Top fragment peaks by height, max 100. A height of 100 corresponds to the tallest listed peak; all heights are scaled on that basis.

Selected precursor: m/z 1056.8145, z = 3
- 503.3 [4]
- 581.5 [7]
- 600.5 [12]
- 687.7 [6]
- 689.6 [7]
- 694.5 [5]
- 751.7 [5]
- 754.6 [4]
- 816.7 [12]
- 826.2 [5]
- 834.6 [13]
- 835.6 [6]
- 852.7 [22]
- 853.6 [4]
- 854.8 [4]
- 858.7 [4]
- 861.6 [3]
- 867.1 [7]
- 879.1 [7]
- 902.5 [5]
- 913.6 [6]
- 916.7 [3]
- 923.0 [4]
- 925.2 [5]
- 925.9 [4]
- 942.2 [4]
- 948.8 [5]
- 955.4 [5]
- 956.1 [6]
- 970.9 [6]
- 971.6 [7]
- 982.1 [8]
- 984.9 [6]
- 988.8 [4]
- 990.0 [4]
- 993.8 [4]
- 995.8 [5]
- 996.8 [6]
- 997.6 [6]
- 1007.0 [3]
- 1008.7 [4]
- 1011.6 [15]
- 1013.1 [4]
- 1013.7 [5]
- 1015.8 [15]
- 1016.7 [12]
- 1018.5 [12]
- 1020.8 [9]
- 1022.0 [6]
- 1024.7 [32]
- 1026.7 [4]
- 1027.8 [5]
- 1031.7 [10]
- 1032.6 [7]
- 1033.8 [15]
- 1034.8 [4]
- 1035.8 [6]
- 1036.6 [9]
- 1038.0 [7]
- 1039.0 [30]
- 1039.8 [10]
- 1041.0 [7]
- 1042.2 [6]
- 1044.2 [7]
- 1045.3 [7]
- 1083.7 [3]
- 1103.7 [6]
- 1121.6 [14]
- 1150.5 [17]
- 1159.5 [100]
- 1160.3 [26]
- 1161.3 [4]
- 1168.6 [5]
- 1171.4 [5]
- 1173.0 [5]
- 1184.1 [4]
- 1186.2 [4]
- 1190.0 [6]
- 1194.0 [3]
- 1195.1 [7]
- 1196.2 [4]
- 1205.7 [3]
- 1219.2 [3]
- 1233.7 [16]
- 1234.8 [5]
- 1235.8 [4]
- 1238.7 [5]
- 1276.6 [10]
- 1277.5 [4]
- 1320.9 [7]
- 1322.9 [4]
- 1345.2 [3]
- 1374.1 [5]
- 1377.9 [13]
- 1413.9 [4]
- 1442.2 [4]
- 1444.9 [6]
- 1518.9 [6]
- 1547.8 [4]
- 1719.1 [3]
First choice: SASFGDESAPATPTGAASSVGSPSSM(ox)AGSPGTTPK
Conf.: 90%
Modified residues: oxidation on M26
Precursor mass error: +0.5 ppm
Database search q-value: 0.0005
Measured neutral mass: 3167.422 Da
Residues whose order the peaks leave open: S1-E7, S8-A9, P10-A11, P13-A16, S18-V20, P23-S29, P30-K35
Peak identities:
- 600.5: y_6
- 694.5: b_7
- 826.2: y_18^2
- 834.6: b_9-H2O
- 835.6: b_9-H2O+i
- 852.7: b_9 or y_19-H2O^2
- 861.6: y_19^2
- 1015.8: y_23-H2O^2
- 1020.8: b_11
- 1022.0: b_11+i
- 1024.7: y_23^2
- 1031.7: y_11-H2O
- 1032.6: y_11-H2O+i
- 1103.7: b_12-H2O
- 1121.6: b_12
- 1150.5: y_26-H2O^2
- 1159.5: y_26^2
- 1233.7: y_13
- 1234.8: y_13+i
- 1320.9: y_14
- 1377.9: y_15
- 1518.9: b_17

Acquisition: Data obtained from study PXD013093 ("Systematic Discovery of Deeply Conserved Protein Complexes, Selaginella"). The sample was taken from Selaginella moellendorffii. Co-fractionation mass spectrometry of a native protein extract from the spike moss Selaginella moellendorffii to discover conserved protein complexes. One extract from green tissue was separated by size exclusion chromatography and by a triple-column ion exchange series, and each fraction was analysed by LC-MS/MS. Recorded for this sample: run type: fraction series; material: green tissue; extract: native protein extract, size exclusion chromatography; fraction: SEC fraction 23. enzyme=trypsin. Analysis was carried out on Orbitrap Fusion Lumos. Fragment tolerance: 0.5 m/z.